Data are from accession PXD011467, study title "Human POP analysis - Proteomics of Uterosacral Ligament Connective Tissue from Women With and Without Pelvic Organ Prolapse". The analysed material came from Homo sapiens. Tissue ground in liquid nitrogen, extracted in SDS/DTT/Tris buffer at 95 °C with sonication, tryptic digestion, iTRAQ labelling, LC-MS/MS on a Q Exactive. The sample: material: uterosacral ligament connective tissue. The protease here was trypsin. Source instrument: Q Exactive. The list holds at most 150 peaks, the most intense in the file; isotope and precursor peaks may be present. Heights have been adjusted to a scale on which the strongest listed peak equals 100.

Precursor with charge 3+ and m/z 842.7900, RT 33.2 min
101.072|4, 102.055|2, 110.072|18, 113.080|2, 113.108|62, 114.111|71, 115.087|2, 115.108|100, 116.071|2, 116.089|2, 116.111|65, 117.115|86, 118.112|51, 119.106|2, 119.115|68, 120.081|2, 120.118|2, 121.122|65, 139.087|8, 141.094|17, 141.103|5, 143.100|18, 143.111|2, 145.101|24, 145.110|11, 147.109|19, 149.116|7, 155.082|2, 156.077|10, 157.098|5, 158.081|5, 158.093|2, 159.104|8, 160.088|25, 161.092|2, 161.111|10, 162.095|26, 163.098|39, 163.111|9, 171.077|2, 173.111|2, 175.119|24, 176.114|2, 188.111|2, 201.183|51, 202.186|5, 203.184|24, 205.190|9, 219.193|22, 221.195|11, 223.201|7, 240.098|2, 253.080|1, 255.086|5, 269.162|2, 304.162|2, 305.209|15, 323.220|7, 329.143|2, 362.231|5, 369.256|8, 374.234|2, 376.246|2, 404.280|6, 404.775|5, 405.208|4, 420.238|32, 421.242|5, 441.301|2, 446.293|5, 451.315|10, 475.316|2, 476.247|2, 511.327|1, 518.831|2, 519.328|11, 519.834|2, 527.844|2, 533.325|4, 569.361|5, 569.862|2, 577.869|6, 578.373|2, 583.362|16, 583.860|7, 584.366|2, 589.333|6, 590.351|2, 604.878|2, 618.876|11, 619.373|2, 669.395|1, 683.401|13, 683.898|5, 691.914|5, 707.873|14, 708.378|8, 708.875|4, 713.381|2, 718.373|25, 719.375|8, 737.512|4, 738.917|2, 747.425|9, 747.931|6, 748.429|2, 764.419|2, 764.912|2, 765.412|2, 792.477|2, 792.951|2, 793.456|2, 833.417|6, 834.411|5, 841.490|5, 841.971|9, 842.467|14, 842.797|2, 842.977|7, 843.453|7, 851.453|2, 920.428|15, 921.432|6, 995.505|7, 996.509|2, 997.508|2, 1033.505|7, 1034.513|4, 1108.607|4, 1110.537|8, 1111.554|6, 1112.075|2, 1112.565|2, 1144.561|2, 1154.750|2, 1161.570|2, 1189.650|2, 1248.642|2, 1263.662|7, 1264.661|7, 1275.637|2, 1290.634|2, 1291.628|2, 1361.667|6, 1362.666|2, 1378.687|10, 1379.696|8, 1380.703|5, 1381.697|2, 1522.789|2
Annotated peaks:
175.119 y1 +R
304.162 y2 +E
405.208 y3 +T
476.247 y4 +A
589.333 y5 +L
718.373 y6 +E
920.428 y8 +SN[Deamidated]
1033.505 y9 +L
1161.570 y10 +Q
1290.634 y11 +E
1361.667 y12 +A
737.512 b1 +[iTRAQ8plex]-K[iTRAQ8plex]
369.256 b1++
404.775 b2++ +A
519.328 b4++ +TQ
583.362 b5++ +Q
618.876 b6++ +A
683.401 b7++ +E
747.425 b8++ +Q
158.093 y1-NH3
1144.561 y10-NH3
446.293 b3-H2O++
738.917 b8-NH3++
842.797 precursor+++
329.143 internal-QAE
101.072 immonium Q
102.055 immonium E
113.108 tag reporter
114.111 tag reporter
115.108 tag reporter
116.111 tag reporter
117.115 tag reporter
118.112 tag reporter
119.106 tag reporter
119.115 tag reporter
120.118 tag reporter
121.122 tag reporter
519.834 b4++ 13C
583.860 b5++ 13C
584.366 b5++ 13C2
619.373 b6++ 13C
683.898 b7++ 13C
719.375 y6 13C
747.931 b8++ 13C
748.429 b8++ 13C2
921.432 y8 13C
1034.513 y9 13C
1291.628 y11 13C
1362.666 y12 13C
Call: [iTRAQ8plex]-K[iTRAQ8plex]ATQQAEQLSN[Deamidated]ELATER, probability 0.99
Formula: C92[13C]14H180N30[15N]2O38
Error: -2.6 ppm
Bond coverage: 14 of 16
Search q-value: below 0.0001
From protein: Myosin-11 (MYH11, P35749)
Position in protein: 1761-1777